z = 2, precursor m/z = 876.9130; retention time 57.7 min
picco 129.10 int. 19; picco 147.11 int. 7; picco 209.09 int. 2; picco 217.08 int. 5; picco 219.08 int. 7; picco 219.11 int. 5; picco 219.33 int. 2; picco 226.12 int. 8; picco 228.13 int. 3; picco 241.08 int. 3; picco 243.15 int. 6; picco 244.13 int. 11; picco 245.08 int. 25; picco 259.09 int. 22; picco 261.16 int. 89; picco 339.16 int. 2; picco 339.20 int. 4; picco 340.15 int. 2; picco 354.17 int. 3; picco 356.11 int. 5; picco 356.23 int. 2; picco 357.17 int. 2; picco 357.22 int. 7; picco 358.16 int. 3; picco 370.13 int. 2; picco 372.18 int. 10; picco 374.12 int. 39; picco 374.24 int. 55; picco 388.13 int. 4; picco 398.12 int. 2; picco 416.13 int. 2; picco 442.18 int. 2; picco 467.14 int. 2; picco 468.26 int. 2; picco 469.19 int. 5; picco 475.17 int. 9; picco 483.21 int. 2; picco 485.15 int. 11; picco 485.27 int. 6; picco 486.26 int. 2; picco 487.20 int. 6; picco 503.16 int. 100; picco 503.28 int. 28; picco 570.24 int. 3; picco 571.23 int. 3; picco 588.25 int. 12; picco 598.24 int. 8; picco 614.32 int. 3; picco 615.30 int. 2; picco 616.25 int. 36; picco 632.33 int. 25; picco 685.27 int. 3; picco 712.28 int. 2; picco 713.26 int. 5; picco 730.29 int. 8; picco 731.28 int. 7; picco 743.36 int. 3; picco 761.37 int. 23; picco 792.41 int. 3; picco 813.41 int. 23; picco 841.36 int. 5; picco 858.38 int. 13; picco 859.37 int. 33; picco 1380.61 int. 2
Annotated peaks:
y1	147.11
y7	792.41
y12	1380.61
y1-H2O	129.10
Possible identities: {"LSATDDTQESSQLETK": "60%", "EDLDLIYEELEENK at M+1": "15%"}
Another sequence also explains some of the peaks.
Observed mass: 1751.811 Da

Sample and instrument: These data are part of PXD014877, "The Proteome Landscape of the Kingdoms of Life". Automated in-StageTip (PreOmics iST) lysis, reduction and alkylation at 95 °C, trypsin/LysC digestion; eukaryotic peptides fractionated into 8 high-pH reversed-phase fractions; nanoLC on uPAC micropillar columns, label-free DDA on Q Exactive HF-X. The protease used was trypsin. Ions fragmented via HCD.